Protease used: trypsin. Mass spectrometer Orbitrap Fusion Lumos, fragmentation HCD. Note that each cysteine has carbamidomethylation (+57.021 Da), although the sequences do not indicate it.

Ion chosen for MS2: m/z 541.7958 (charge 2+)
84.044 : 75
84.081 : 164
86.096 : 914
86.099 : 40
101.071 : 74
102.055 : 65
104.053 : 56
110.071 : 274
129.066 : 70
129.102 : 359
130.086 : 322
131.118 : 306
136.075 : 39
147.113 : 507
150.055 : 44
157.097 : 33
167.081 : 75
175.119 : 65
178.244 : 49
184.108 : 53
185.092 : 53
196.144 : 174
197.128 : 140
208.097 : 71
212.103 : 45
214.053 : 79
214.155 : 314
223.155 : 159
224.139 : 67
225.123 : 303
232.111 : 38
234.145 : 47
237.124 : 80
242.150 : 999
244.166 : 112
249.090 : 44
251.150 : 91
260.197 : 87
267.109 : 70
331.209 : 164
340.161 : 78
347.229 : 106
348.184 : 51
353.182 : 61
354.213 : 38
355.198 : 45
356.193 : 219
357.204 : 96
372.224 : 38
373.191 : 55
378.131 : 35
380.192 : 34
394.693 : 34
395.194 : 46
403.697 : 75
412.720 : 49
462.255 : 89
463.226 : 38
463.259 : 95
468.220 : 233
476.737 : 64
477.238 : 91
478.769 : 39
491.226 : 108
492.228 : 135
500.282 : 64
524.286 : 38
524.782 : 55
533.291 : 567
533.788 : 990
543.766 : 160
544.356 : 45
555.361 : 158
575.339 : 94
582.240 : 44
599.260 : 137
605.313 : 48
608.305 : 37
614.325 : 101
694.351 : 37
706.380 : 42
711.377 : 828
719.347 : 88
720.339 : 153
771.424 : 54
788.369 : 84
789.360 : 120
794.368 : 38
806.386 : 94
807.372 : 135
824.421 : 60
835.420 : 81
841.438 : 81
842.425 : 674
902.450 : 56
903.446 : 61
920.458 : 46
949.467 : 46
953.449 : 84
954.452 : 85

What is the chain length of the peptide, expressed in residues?
Number of residues: 9.

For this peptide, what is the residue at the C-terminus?
Lysine (K)

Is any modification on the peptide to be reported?
Modifications to report: none.

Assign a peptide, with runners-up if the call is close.
QIEHIDSIK (prob. 99%)

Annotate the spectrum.
84.044 immonium E-H2O, 84.081 immonium K-NH3, 86.096 immonium L/I, 101.071 a1, 102.055 immonium E, 110.071 immonium H, 129.102 y1-H2O, 130.086 y1-NH3, 147.113 y1, 214.155 a2, 224.139 b2-H2O, 225.123 b2-NH3, 242.150 b2, 260.197 y2, 347.229 y3, 353.182 b3-H2O, 380.192 int IEH, 462.255 y4, 491.226 b4-NH3, 575.339 y5, 824.421 y7-NH3, 841.438 y7

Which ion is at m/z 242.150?
What appears at m/z 242.150 is b2, namely the first 2 residues (QI), charge 1+.

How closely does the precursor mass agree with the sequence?
The calculated m/z comes out at 541.7957, for an error of +0.3 ppm.